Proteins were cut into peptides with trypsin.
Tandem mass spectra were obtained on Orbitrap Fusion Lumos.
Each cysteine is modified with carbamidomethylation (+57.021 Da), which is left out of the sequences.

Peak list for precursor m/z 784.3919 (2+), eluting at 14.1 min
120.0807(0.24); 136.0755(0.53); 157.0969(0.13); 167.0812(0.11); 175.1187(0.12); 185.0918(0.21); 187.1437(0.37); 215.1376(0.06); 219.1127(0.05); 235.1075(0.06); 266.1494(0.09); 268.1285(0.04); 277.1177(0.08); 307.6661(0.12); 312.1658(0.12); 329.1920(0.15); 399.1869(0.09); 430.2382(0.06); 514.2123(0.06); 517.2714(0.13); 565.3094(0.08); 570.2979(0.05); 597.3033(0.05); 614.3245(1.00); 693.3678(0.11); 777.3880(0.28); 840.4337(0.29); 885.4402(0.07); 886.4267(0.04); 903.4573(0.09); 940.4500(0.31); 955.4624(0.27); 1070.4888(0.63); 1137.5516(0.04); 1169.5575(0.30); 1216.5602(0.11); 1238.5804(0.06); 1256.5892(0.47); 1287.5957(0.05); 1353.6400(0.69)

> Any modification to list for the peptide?
No.

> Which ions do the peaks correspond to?
175.1187 y(1) +R | 565.3094 y(4) +NYL | 693.3678 y(5) +Q | 840.4337 y(6) +F | 955.4624 y(7) +D | 1070.4888 y(8) +D | 1169.5575 y(9) +V | 1256.5892 y(10) +S | 1353.6400 y(11) +P | 215.1376 b(2) +TI | 1238.5804 y(10)-H2O | 187.1437 a(2) | 157.0969 internal PS-CO | 167.0812 internal PS-H2O | 185.0918 internal PS | 399.1869 internal PSVD | 514.2123 internal PSVDD | 120.0807 F immonium | 136.0755 Y immonium

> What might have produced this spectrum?
TIPSVDDFQNYLR
How sure: confident
Next best: none in contention

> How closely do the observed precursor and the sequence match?
Theory gives m/z 784.3912; the error is then +0.9 ppm.